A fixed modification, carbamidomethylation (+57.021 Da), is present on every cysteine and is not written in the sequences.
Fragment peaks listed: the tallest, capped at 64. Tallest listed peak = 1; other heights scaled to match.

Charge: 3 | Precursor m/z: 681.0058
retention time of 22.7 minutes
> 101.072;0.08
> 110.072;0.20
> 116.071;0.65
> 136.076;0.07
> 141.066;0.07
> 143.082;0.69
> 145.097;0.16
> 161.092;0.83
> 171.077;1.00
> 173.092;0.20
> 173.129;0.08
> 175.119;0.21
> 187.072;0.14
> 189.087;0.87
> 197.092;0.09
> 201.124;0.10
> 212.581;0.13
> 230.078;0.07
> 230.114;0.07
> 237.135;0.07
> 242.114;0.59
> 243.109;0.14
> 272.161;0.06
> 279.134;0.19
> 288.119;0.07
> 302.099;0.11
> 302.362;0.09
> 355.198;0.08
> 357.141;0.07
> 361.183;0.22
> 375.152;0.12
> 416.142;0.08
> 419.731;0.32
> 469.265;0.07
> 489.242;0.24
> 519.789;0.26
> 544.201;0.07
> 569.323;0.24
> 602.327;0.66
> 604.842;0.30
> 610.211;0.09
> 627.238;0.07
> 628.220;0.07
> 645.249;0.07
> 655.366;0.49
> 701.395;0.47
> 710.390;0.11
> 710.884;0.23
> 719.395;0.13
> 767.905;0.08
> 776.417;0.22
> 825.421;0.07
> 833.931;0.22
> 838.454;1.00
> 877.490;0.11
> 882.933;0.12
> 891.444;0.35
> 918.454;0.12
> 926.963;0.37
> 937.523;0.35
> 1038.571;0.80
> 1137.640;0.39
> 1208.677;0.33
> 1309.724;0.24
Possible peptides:
* STADDNQTAVTVHVLQGER, very strong
Modified residues: none
Formula: C83H137N27O33
Error: +4.1 ppm
Share of listed intensity explained: 84%
Bond coverage: 16 of 18
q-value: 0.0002
Precursor neutral mass: 2039.996 Da
Order not shown by the fragments: S1-T2, G17-E18
Marked peaks: [(175.12, "y1"), (361.18, "y3"), (489.24, "y4"), (602.33, "y5"), (701.40, "y6"), (838.45, "y7"), (419.73, "y7++"), (937.52, "y8"), (469.27, "y8++"), (1038.57, "y9"), (519.79, "y9++"), (1137.64, "y10"), (569.32, "y10++"), (1208.68, "y11"), (604.84, "y11++"), (1309.72, "y12"), (655.37, "y12++"), (719.40, "y13++"), (776.42, "y14++"), (833.93, "y15++"), (891.44, "y16++"), (926.96, "y17++"), (189.09, "b2"), (375.15, "b4"), (710.39, "y13-H2O++"), (710.88, "y13-NH3++"), (767.91, "y14-NH3++"), (825.42, "y15-NH3++"), (882.93, "y16-NH3++"), (918.45, "y17-NH3++"), (171.08, "b2-H2O"), (242.11, "b3-H2O"), (357.14, "b4-H2O"), (161.09, "a2"), (145.10, "internal-TA-CO"), (173.09, "internal-TA"), (173.13, "internal-VT-CO"), (187.07, "internal-AD"), (201.12, "internal-VT"), (230.08, "internal-DN"), (230.11, "internal-QT"), (237.14, "internal-VH"), (243.11, "internal-NQ"), (272.16, "internal-TAV"), (288.12, "internal-TAD"), (302.10, "internal-ADD"), (416.14, "internal-ADDN"), (101.07, "Q immonium"), (110.07, "H immonium")]

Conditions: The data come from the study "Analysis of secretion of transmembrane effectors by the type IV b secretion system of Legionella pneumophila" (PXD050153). Organism: Legionella pneumophila. Digestion protease: trypsin. These are HCD spectra acquired on Q Exactive.